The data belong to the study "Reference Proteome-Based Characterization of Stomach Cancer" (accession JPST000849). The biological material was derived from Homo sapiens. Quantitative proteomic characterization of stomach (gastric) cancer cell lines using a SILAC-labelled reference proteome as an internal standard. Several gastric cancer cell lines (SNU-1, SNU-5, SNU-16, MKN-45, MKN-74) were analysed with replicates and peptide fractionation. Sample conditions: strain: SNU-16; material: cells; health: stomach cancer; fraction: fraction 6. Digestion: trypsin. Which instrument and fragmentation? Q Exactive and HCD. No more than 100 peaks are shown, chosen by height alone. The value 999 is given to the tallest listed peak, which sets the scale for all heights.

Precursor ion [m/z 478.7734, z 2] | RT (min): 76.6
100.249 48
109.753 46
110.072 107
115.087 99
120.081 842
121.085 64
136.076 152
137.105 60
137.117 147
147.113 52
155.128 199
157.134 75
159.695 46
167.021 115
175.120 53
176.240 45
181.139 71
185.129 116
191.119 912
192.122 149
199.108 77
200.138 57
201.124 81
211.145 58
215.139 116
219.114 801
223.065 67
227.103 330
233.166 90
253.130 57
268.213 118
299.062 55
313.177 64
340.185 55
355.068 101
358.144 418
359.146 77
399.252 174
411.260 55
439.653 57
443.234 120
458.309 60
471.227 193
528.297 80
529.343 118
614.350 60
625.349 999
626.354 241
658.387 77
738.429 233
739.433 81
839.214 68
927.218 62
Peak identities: y1 +K[+8.0142] 155.128, y2 +L 268.213, y3 +M 399.252, y4 +E 528.297, y5 +P 625.349, y5 2+ 313.177, y6 +I 738.429, b2 +AF 219.114, y1-H2O 137.117, a2 191.119, PE-CO internal 199.108, IP internal 211.145, PE internal 227.103, IPE internal 340.185, PEM internal 358.144, IPEM internal 471.227, immonium F 120.081, immonium F iso1 121.085, a2 iso1 192.122, PEM internal iso1 359.146, y5 iso1 626.354, y6 iso1 739.433
Interpretation: AFIPEMLK[+8.0142], probability 99%
PTMs: a heavy SILAC label on K8
Theoretical neutral mass: 955.5292 Da
Precursor mass error: +3.2 ppm
Matched intensity: 73%
Precursor neutral mass: 955.532 Da
Order not shown by the fragments: A1-F2